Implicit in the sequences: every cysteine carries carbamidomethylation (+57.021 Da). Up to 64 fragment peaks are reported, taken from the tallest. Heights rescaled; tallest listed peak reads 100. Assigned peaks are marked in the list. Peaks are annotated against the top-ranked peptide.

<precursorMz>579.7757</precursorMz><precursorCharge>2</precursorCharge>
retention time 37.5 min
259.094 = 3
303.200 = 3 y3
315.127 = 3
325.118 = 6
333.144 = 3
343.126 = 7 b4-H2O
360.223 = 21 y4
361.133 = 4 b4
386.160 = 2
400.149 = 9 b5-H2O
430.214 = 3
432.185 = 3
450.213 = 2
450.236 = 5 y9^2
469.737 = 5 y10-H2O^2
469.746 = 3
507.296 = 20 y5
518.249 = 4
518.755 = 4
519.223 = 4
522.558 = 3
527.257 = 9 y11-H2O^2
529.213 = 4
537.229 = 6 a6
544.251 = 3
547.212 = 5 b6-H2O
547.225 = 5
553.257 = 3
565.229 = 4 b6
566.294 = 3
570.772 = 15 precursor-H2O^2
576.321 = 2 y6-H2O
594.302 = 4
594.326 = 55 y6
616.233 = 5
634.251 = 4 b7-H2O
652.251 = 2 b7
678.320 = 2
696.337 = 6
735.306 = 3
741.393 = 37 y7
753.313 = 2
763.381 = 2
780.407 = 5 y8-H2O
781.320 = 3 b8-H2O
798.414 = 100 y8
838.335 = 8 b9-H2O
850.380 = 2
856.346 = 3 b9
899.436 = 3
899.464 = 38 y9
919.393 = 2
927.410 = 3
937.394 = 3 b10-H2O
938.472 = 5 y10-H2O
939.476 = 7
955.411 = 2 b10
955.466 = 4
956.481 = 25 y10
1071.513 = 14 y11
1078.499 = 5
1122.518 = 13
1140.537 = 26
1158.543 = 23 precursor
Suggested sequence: SN(deam)GTGFSFGVGK
ID confidence: 99%
Chemical formula: C51H75N13O18
Calculated monoisotopic mass: 1157.5353 Da
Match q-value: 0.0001
Protein: GEVED domain-containing protein (D1632_15945, A0A3M7LAN5)
Protein positions: 144-155
Species: Chryseobacterium nematophagum
Observed mass: 1157.537 Da
Stretches of unproven order: G11-K12

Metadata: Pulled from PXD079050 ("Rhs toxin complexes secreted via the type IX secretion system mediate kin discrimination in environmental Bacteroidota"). Sample origin: Chryseobacterium nematophagum. Conditions of this sample: material: culture supernatant (secreted proteins); genotype: wild type; time: overnight culture; extract: TCA precipitation. Digestion protease: trypsin. Mass spectrometer: timsTOF HT.